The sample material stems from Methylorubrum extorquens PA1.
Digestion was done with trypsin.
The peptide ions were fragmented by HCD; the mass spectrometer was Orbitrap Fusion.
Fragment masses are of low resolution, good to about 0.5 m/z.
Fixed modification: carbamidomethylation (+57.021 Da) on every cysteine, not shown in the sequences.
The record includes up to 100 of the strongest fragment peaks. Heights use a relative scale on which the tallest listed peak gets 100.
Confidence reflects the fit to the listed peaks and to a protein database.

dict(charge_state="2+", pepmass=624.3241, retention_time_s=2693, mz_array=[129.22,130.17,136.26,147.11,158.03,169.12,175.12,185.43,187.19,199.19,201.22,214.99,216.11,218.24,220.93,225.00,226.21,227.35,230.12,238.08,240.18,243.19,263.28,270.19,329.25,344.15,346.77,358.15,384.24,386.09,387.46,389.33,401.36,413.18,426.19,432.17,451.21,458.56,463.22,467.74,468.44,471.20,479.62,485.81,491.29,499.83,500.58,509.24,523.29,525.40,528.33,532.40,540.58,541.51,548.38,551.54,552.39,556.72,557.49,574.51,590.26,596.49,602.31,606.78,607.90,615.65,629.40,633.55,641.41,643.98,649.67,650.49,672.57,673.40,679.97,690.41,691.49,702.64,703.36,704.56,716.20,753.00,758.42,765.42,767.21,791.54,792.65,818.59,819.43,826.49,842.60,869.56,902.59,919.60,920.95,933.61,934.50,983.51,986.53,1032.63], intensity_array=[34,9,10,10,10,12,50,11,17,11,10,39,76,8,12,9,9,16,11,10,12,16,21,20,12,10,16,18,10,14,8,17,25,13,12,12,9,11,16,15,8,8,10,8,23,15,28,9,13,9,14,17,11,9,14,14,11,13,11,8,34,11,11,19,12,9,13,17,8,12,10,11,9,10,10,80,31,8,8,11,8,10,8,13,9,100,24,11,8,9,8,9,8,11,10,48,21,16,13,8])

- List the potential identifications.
  * VDNQTGTMLLR, almost certain, 99%

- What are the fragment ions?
  y1+ (175.12), a2+ (187.19), b2+ (214.99), b3+ (329.25), y7-H2O++ (387.46), y3+ (401.36), y4+ (532.40), parent-H2O++ (615.65), y5+ (633.55), y6-NH3+ (673.40), y6+ (690.41), y6+ isotope (691.49), y7+ (791.54), y7+ isotope (792.65), y8-NH3+ (902.59), y8+ (919.60)

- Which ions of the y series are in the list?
  y1, y3, y4, y5, y6, y7 and y8.

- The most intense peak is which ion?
  m/z 791.54 represents y7+, namely the last 7 residues (TGTMLLR), charge 1+.